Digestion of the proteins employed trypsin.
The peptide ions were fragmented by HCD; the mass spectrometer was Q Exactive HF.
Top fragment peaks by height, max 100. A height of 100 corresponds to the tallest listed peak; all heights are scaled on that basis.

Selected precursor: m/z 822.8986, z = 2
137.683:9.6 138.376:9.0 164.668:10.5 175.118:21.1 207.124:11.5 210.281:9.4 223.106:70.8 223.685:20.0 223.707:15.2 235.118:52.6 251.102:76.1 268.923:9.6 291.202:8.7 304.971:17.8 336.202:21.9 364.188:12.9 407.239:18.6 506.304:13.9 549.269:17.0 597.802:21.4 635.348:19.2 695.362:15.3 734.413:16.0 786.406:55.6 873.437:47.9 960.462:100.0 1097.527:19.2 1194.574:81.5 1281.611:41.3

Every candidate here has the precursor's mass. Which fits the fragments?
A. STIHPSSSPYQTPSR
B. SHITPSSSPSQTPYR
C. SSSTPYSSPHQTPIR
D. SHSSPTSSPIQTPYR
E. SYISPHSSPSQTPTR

E
Matched b and y ions by option: 1 for A, 1 for B, 1 for C, 1 for D and 11 for E.

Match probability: 99%
Assignments:
* 175.118 = y_1
* 207.124 = internal PH-CO
* 223.106 = a_2
* 235.118 = internal PH
* 251.102 = b_2
* 364.188 = b_3
* 549.269 = y_10 2+
* 597.802 = y_11 2+
* 786.406 = y_7
* 873.437 = y_8
* 960.462 = y_9
* 1097.527 = y_10
* 1194.574 = y_11
* 1281.611 = y_12